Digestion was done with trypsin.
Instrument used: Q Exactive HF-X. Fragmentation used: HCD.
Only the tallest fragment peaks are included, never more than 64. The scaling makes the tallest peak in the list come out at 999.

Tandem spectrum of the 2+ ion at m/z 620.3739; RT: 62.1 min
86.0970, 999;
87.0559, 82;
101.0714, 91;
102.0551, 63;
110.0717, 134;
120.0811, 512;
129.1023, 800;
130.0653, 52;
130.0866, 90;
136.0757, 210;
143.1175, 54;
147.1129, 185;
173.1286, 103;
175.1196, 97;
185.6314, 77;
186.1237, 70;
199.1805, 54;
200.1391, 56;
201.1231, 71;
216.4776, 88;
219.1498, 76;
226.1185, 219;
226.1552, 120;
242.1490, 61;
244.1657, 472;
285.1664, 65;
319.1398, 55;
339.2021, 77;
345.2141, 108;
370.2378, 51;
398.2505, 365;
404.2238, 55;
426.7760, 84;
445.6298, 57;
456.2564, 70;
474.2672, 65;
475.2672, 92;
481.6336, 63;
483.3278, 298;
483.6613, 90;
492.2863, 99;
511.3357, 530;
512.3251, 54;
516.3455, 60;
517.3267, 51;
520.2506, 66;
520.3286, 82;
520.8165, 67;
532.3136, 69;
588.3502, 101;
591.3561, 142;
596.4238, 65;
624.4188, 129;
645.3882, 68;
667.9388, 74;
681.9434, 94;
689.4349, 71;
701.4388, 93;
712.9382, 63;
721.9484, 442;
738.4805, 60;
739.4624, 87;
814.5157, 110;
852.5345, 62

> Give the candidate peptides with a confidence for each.
ISPQLLLATQR
Confidence: high

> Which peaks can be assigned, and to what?
86.0970 = imm. L/I, 101.0714 = imm. Q, 173.1286 = a2, 175.1196 = y1, 201.1231 = b2, 285.1664 = y2-18, 404.2238 = y3, 475.2672 = y4, 588.3502 = y5, 701.4388 = y6, 814.5157 = y7

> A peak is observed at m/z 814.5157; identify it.
m/z 814.5157 is identified as y7, representing the last 7 residues (LLLATQR), charge 1+.